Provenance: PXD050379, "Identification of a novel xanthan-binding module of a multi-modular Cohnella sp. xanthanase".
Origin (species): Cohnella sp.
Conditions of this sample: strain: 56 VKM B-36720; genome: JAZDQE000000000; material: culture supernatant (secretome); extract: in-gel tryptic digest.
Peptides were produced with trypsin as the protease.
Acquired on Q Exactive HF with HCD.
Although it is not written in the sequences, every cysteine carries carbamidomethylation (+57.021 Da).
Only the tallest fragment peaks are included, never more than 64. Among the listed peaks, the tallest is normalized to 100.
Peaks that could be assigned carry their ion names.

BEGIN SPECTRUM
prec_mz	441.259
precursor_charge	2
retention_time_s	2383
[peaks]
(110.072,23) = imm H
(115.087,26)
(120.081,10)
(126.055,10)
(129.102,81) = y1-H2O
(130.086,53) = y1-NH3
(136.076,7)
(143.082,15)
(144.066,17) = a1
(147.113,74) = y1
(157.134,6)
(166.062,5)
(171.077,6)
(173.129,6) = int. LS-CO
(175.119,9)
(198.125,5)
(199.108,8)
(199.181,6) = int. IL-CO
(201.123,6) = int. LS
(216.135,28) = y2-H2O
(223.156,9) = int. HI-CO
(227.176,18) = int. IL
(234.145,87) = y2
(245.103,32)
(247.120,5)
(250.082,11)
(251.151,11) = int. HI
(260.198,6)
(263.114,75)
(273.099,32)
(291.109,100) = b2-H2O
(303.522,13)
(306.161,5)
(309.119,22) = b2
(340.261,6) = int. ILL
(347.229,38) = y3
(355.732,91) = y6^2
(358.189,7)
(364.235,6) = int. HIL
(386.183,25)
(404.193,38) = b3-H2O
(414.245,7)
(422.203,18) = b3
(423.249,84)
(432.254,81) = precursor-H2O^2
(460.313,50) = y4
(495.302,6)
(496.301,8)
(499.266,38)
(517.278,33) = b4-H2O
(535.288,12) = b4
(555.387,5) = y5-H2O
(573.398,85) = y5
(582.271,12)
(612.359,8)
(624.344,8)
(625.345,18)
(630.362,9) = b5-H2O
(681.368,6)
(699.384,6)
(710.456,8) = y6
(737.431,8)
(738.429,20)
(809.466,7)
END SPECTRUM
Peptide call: (+42.01)-EHILLSK
Certainty: highly likely, 85%
Runners-up: something unlisted - less likely, 15%
Mods: acetylation on the N-terminus; Molecular formula: C40H68N10O12; Matched intensity: 65%; Backbone bonds with an ion: 6 of 6; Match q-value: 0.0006; Precursor neutral mass: 880.503 Da; Order not shown by the fragments: none